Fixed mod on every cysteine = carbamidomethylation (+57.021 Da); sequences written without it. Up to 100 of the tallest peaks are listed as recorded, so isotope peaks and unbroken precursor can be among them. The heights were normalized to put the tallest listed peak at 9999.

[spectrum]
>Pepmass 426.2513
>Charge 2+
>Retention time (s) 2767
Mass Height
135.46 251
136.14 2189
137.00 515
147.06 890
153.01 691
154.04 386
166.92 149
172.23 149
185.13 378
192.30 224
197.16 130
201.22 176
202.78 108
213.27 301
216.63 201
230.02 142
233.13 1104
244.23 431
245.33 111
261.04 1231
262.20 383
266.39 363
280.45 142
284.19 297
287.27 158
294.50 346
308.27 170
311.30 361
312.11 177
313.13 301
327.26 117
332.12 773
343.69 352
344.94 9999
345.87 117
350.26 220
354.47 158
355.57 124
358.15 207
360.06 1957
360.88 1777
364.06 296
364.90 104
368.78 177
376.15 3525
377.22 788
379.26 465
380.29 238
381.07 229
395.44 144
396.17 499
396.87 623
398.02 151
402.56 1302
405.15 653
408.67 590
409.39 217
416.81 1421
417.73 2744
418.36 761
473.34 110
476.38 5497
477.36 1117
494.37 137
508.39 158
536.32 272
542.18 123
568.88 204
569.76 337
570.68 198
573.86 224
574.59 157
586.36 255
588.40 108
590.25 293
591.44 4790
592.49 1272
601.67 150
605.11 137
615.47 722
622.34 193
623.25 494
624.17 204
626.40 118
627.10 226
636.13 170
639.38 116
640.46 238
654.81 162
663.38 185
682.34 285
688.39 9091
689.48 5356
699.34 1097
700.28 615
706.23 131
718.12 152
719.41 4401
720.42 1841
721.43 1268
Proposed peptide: YPDPLIK(+6.02)
Estimated confidence: firm
Chemical formula: C35[13C]6H64N8O11
Intensity explained: 54%
Bonds covered: 6 of 6
Order taken from the database: none
Matched peaks: [(233.13, "a2"), (261.04, "b2"), (344.94, "y6(2+)"), (358.15, "b3-H2O"), (376.15, "b3"), (377.22, "b3 isotope"), (379.26, "y3"), (476.38, "y4"), (477.36, "y4 isotope"), (586.36, "b5"), (591.44, "y5"), (592.49, "y5 isotope"), (688.39, "y6"), (689.48, "y6 isotope"), (699.34, "b6"), (700.28, "b6 isotope")]

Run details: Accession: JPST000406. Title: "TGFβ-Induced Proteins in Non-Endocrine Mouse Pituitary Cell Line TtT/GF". Material from Mus musculus was analysed. The sample: strain: TtT/GF; material: cultured cells; silac mix: vehicle (light) and TGFβ (heavy); fraction: fraction 11. The sample was digested using trypsin. Source instrument: LTQ Orbitrap. MS2 resolution: low (0.5 m/z tolerance).